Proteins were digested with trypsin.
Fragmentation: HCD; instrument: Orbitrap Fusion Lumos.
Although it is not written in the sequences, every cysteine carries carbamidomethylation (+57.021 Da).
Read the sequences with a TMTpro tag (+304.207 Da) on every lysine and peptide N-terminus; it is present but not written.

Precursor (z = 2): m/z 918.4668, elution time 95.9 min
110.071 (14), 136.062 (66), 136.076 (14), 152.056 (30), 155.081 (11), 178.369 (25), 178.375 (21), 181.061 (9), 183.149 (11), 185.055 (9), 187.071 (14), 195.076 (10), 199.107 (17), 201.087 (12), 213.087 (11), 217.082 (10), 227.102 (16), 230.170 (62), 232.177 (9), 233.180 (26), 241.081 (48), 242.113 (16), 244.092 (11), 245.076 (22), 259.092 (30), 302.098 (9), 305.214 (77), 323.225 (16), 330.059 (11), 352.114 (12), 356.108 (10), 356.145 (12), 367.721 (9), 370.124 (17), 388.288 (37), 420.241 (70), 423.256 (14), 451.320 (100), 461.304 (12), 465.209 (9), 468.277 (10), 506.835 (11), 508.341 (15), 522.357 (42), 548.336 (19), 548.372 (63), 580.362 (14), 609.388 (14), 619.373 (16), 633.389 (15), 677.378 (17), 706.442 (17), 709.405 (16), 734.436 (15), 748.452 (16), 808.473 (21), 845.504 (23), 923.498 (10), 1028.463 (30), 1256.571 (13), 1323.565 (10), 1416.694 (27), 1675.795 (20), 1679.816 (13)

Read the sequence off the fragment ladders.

Since the precursor at m/z 918.4668 has charge 2+, its neutral mass is 1834.919 Da.

y ladder, read from the C-terminal end, beginning with water plus a proton (19.018):
y1 451.320: +432.302 = K(+304.21)
y2 580.362: +129.042 = E
y3 709.405: +129.043 = E
y4 808.473: +99.068 = V
y5 923.498: +115.025 = D
y? 1416.694: +493.196 = a stretch that the mass alone does not identify
Gap from the last y ion to MH+: 419.23 = tentatively D, after taking off the terminal +304.21

b series (read from the N-terminus; start 1.007, a proton):
b1 420.241: +419.234 = tentatively D, after taking off the terminal +304.21
b? 1028.463: +608.222 = a stretch that the mass alone does not identify
b? 1256.571: +228.108 = a gap consistent with D + L/I, or E + V, or M + P
Subtract the last b ion from the whole peptide (MH+, less water): 561.34 = a gap consistent with E + K(+304.21)

From these steps alone: (419.234 Da)(493.196 Da)DVEEK.

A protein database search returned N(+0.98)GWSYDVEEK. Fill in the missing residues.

(+304.21)-N(+0.98) weighs 419.234, for the gap of 419.234.
GWSY weighs 493.196, for the gap of 493.196.
Total: 1834.923 Da calculated, 1834.919 Da from the precursor.

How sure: secure, 99%
Annotated peaks: 451.320: y1, 305.214: whole tag, 420.241: b1, 1028.463: b6, 1416.694: y9, 808.473: y4, 709.405: y3, 580.362: y2, 136.076: immonium Y, 1256.571: b8, 923.498: y5